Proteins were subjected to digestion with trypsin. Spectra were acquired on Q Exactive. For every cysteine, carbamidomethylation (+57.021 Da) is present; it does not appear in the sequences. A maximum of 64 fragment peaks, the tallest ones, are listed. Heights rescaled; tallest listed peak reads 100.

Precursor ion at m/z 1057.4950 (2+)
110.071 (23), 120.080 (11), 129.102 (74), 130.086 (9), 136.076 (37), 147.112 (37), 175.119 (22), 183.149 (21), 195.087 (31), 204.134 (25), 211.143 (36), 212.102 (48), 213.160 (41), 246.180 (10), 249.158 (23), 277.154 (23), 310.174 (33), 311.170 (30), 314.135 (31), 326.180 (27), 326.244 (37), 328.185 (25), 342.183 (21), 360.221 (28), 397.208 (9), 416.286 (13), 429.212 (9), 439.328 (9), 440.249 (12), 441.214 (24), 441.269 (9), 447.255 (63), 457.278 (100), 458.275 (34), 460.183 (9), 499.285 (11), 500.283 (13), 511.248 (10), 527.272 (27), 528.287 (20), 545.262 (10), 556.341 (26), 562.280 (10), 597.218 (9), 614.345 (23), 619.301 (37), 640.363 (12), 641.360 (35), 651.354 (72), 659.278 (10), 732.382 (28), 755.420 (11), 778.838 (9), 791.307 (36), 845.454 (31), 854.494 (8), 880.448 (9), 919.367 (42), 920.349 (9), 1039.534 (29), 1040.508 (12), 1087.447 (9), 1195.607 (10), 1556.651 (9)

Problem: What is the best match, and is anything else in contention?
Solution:
1. HGHNETDQPAFTQPLMYK - 99%

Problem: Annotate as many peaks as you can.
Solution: imm. H = 110.07, imm. F = 120.08, y1-H2O = 129.10, y1-NH3 = 130.09, imm. Y = 136.08, y1 = 147.11, b2 = 195.09, y2 = 310.17, b3-H2O = 314.14, internal PLM = 342.18, internal TQPL = 440.25, y3 = 441.21, y5 = 651.35, b12-H2O²⁺ = 659.28, b7 = 791.31, y7 = 880.45, b8 = 919.37, b10 = 1087.45, y10 = 1195.61

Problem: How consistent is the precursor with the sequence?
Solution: The calculated value is m/z 1057.4916, and the resulting error is +3.2 ppm.